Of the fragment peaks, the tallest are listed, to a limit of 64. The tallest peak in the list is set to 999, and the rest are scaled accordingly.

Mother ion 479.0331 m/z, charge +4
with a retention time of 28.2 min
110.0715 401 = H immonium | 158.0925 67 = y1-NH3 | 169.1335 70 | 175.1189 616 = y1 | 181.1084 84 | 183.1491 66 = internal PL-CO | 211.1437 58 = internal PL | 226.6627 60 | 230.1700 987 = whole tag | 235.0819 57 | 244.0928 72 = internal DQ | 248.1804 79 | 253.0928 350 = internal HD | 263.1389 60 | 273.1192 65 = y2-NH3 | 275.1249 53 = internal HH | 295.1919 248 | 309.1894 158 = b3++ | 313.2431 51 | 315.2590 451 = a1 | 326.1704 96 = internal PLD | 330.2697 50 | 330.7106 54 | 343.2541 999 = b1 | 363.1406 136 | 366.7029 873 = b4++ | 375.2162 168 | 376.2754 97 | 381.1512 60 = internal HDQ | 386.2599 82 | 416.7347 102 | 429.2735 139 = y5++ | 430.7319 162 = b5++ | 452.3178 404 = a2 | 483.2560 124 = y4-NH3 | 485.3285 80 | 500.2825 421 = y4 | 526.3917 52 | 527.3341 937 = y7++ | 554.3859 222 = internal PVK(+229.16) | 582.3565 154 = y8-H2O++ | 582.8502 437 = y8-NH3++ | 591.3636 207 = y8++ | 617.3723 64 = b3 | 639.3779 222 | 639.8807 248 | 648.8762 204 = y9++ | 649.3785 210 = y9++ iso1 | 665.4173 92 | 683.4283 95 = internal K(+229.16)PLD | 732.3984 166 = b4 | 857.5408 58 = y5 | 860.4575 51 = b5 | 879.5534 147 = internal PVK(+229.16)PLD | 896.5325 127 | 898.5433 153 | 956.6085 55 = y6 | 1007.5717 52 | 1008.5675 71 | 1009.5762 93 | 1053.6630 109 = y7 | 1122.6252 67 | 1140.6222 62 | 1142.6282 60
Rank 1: (+229.16)-IHHDQPVK(+229.16)PLDR - high
Modifications: a TMT 6/10/11-plex tag on the N-terminus and a TMT 6/10/11-plex tag on K8
Share of listed intensity explained: 78%
Backbone bonds with an ion: 8 of 11
Measured neutral mass: 1912.103 Da
Order not fixed by the main ion series: P9-D11

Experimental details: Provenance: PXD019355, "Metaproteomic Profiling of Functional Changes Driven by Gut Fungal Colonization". The specimen is from Mus musculus. Conditions of this sample: material: jejunal tissue. The protein sample was treated with trypsin for digestion. Acquired on Orbitrap Fusion Lumos with HCD.